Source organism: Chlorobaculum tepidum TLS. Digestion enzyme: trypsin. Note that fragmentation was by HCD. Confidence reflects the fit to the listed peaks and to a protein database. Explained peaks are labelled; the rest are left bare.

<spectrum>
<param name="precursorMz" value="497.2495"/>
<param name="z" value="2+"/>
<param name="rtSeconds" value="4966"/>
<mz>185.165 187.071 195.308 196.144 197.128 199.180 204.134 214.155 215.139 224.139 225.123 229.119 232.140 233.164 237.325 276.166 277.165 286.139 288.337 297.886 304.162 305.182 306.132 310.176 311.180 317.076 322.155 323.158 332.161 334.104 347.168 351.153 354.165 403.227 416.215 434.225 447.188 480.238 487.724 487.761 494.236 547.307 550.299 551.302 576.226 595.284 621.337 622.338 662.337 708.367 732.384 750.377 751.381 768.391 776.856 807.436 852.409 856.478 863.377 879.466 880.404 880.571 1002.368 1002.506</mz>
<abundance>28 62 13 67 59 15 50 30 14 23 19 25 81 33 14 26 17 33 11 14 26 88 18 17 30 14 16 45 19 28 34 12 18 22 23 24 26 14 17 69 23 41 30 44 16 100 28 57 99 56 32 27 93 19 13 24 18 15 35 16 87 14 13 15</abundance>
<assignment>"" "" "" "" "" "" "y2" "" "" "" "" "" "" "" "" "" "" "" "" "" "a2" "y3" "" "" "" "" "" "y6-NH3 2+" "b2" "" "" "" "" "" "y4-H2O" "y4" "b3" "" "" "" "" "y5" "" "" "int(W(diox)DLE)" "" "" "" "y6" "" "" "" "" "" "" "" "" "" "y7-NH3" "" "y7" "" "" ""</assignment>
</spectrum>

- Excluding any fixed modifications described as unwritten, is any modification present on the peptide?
  Yep: dioxidation on W2.

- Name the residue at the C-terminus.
  Lysine, symbol K.

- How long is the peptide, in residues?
  The peptide has 8 residues.

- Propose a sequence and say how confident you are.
  IW(diox)DLETGK
Probability: 0.90

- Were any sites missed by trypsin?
  None present.

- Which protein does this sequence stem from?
  WD-repeat family protein (CT1986, Q8KB12), residues 199 to 206.

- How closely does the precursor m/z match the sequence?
  Against the calculated m/z of 497.2480, the error is +3.0 ppm.